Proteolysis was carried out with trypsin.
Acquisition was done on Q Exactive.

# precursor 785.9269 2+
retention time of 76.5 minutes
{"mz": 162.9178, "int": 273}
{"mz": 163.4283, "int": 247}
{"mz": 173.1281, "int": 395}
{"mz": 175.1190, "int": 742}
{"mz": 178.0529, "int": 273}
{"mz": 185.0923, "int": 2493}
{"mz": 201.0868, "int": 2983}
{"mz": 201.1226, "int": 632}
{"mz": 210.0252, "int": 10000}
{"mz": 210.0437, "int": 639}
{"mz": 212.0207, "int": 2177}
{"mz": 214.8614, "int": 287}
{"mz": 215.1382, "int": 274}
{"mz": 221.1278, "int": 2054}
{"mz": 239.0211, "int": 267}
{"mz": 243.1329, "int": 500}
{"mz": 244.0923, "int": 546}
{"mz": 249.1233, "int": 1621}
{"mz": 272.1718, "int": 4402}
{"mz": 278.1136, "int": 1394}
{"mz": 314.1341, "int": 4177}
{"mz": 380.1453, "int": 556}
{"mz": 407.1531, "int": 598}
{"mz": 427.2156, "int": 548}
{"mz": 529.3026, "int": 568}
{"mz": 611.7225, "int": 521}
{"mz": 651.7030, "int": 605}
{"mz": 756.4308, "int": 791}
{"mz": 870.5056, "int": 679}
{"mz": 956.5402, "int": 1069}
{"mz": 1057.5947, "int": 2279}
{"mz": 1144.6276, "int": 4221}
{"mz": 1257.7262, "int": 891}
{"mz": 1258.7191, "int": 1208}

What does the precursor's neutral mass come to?
It comes to 1569.839 Da, via (m/z − 1.00728) × 2.

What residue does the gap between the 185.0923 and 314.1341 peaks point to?
Observed difference: 129.0418. Matching residue: glutamate (E). Residue mass: 129.0426.

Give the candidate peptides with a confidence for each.
(ac)-AAELSTSINIKEPR [very strong]

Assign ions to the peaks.
internal-LS-CO 173.1281
y1 175.1190
b2 185.0923
internal-AE 201.0868
internal-LS 201.1226
internal-EL-CO 215.1382
internal-EL 243.1329
y2 272.1718
b3 314.1341
b4 427.2156
y4 529.3026
y6 756.4308
y8 956.5402
y9 1057.5947
y10 1144.6276
y11 1257.7262
y11 13C 1258.7191